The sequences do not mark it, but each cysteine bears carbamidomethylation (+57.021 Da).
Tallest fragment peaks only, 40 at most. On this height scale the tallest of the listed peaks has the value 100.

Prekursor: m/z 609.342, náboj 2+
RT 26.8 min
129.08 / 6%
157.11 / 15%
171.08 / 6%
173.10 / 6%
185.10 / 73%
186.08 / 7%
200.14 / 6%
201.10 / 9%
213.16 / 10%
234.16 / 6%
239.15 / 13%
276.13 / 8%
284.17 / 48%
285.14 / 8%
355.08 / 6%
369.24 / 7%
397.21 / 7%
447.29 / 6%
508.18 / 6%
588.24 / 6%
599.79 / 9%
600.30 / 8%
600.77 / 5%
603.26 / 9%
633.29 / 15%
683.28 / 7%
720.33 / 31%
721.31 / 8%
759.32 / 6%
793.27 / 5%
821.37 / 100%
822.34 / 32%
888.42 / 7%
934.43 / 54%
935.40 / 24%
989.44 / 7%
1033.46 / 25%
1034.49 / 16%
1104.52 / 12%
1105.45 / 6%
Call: IAVITSGENVSK
How sure: 99%
Modifications: none
Chemical formula: C52H92N14O19
Calculated monoisotopic mass: 1216.6663 Da
Bond coverage: 8 of 11
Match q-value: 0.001
Peaks accounted for:
m/z 234.16: y2
m/z 447.29: y4
m/z 633.29: y6
m/z 720.33: y7
m/z 821.37: y8
m/z 934.43: y9
m/z 1033.46: y10
m/z 1104.52: y11
m/z 185.10: b2
m/z 284.17: b3
m/z 397.21: b4
m/z 129.08: y1-18
m/z 157.11: a2
m/z 369.24: a4
m/z 600.30: p-18(2+)
m/z 721.31: y7 iso1
m/z 822.34: y8 iso1
m/z 935.40: y9 iso1
m/z 1034.49: y10 iso1
m/z 1105.45: y11 iso1

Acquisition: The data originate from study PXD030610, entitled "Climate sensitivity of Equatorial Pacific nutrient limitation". The digest was prepared with trypsin. What were the spectra measured on? Orbitrap Fusion. The fragment scans are low resolution (about ±0.5 m/z).